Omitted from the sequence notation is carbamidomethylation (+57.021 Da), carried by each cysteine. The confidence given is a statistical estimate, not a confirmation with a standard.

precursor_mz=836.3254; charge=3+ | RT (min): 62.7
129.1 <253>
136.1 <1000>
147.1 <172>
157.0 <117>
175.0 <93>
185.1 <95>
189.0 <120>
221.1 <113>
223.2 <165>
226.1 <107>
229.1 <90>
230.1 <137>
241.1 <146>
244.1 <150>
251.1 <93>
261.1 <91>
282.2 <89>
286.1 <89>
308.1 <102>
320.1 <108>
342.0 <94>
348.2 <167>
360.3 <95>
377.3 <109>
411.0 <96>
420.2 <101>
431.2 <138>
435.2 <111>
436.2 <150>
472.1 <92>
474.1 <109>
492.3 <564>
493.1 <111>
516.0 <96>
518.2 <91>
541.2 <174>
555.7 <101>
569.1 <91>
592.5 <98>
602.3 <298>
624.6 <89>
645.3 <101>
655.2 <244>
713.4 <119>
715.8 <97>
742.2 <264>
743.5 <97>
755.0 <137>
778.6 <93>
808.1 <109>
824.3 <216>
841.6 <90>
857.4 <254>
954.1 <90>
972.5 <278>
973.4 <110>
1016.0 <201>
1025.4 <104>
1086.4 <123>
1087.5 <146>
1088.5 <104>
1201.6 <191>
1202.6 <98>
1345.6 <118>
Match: YGSSSNDDSYGSSNNDDSYGSSNK
Reliability: strong, 90%
Alternatives: none
Formula: C98H139N29O49; Precursor mass error: +10.7 ppm; Cleavages seen: 13 of 23; Neutral mass: 2505.954 Da; Peptide ends: one end was not made by the enzyme; Order taken from the database: Y1-G2, S4-D8, S9-N14
Ions assigned:
136.1 Y immonium
492.3 y5
972.5 y9
742.2 y7
857.4 y8
129.1 y1-H2O
655.2 y6
147.1 y1
348.2 y3
244.1 y2-NH3
1086.4 y10
221.1 b2
493.1 y5 M+1
435.2 y4
973.4 y9 M+1
308.1 b3
645.3 b13-H2O^2
261.1 y2
841.6 y16^2

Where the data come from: In terms of species, the sample is from Saccharomyces cerevisiae. Digested with trypsin. Instrument of acquisition: Orbitrap Fusion Lumos. Fragment m/z values are accurate only to about 0.5.